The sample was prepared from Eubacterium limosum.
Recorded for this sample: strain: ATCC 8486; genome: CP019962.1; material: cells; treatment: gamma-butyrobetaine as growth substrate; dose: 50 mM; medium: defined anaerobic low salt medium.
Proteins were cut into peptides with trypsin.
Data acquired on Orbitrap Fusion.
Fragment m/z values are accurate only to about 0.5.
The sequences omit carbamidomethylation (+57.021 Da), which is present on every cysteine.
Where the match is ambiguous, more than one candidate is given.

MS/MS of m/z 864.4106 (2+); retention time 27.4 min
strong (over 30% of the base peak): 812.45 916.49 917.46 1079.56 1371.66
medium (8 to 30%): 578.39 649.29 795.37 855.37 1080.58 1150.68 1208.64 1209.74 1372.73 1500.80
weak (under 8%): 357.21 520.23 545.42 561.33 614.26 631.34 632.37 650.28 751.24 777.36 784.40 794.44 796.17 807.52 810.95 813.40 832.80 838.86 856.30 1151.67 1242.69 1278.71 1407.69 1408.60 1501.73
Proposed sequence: NLEYEYPQIQESSK
Confidence: very strong
Mods: none | Theoretical neutral mass: 1726.8050 Da | Precursor error: +1.0 ppm | Cleavages seen: 9 of 13 | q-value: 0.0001
What each peak is: 357.21 -> b3, 520.23 -> b4, 561.33 -> y5-NH3, 578.39 -> y5, 631.34 -> b5-H2O, 632.37 -> b5-NH3, 649.29 -> b5, 650.28 -> b5 13C, 784.40 -> a6, 794.44 -> b6-H2O, 795.37 -> b6-NH3, 796.17 -> b6-NH3 13C, 807.52 -> y13++, 812.45 -> b6, 813.40 -> b6 13C, 855.37 -> parent-H2O++, 916.49 -> y8, 917.46 -> y8 13C, 1079.56 -> y9, 1080.58 -> y9 13C, 1150.68 -> b9, 1151.67 -> b9 13C, 1208.64 -> y10, 1209.74 -> y10 13C, 1278.71 -> b10, 1371.66 -> y11, 1372.73 -> y11 13C, 1407.69 -> b11, 1500.80 -> y12, 1501.73 -> y12 13C